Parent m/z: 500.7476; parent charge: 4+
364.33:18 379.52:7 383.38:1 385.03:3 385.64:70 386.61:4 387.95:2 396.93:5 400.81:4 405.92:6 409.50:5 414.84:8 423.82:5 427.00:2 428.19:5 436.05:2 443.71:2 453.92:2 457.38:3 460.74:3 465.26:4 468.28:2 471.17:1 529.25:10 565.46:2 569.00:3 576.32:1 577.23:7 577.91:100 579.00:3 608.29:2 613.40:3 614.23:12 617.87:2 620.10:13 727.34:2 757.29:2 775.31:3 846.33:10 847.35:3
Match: AAQSKDSSAPGSGEPRPKTE (confidence 90%)
Mods: none
Theoretical neutral mass: 1998.9607 Da
Bonds covered: 5 of 19
Neutral mass: 1998.961 Da
Residues whose order the peaks leave open: Q3-S8, G11-E14, P15-E20
Ion assignments: y6^2 = 364.33 | y10^2 = 529.25 | y11^2 +P = 577.91 | y11^3 = 385.64 | y18^3 = 620.10 | b8 = 775.31 | b9 +A = 846.33 | y18-18^3 = 614.23 | b9+i = 847.35

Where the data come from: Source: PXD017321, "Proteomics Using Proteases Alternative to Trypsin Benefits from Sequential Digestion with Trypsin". Material from Schizosaccharomyces pombe OY26 was analysed. The sample: strain: oy26; material: whole cell lysate; extract: in-gel digest with GluC. The peptides result from digestion with Glu-C. Instrument: LTQ Orbitrap Elite; fragmentation: CID. Fragment masses are of low resolution, good to about 0.5 m/z.